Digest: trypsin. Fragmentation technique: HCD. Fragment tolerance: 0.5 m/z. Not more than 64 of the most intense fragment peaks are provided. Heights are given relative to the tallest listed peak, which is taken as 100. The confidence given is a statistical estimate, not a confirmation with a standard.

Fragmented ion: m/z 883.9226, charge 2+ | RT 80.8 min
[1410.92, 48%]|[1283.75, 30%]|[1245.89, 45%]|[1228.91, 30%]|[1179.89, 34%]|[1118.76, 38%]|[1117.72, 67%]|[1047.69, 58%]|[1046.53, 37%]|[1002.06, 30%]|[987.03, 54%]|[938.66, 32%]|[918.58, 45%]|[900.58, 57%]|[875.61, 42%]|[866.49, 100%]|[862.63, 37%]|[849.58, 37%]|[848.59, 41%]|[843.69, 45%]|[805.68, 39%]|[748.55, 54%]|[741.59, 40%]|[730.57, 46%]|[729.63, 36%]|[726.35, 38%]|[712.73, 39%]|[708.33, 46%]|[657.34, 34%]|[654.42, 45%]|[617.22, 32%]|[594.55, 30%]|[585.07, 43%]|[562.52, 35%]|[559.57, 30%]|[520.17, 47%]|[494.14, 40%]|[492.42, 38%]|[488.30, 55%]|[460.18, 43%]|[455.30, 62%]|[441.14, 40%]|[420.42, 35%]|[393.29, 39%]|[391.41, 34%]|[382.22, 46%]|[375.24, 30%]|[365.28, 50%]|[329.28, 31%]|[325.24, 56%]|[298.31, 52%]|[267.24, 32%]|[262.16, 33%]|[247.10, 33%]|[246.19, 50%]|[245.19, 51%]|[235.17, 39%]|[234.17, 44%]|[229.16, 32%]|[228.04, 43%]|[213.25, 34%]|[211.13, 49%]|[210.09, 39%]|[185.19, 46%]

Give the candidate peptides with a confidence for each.
MNFEQAQQEVNTLSK
Assignment confidence: secure, 99%

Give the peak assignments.
234.17 y2, 562.52 y5, 918.58 y8, 1046.53 y9, 1117.72 y10, 559.57 y10^2+, 1245.89 y11, 393.29 b3, 375.24 b3-H2O, 365.28 a3, 1118.76 y10 isotope

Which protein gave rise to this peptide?
Acyl-CoA-binding protein (DR_0166, Q9RXY8), residues 1 to 15.